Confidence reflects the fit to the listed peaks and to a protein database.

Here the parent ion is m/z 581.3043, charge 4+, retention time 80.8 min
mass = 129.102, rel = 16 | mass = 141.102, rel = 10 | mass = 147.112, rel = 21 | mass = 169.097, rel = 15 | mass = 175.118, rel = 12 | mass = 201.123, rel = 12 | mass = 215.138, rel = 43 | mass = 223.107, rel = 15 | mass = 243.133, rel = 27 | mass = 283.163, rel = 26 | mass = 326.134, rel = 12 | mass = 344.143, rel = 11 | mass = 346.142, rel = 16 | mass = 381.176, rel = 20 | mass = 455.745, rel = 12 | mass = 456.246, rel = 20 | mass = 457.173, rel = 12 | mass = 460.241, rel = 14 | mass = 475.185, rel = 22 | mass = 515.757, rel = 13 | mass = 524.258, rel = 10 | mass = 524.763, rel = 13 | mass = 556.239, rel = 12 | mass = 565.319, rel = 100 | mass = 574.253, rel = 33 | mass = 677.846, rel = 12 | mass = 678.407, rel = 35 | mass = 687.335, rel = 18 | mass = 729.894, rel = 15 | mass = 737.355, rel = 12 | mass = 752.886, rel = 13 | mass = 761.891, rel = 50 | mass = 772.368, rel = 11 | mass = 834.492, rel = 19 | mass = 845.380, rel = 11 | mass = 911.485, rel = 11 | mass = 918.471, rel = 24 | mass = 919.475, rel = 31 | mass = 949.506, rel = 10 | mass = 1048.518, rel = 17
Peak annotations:
mz,ion
141.102,PA-CO internal
169.097,PA internal
175.118,y1+
201.123,a2+
283.163,y5++
326.134,b3-H2O+
344.143,b3+
346.142,VDM internal
457.173,b4-H2O+
475.185,b4+
556.239,b5-H2O+
565.319,y5+
574.253,b5+
677.846,y13++
678.407,y6+
687.335,b6+
729.894,y15-CH4SO++
752.886,y15-H2O++
761.891,y15++
834.492,y8+
Proposed sequence: EVDMVIIPATSGQM[Oxidation]GVLPGHVR
Match confidence: high
Modifications: oxidation on M14; Chemical formula: C100H168N28O31S2; Theoretical neutral mass: 2321.1872 Da; Share of listed intensity explained: 56%; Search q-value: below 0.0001; From protein: ATP synthase F1 complex delta/epsilon subunit N-terminal domain-containing protein (Mp_7g19560, A0AAF6C1H2); Residues: 94-115; Taxon: Marchantia polymorpha; Measured neutral mass: 2321.188 Da; Order not fixed by the main ion series: E1-D3, P8-A9, T10-M14, G15-V16, P18-V21

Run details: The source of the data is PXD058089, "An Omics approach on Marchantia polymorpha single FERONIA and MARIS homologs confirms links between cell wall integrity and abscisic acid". Taxonomy: Marchantia polymorpha. Proteolysis: trypsin. Spectra from Q Exactive Plus, fragmentation method HCD.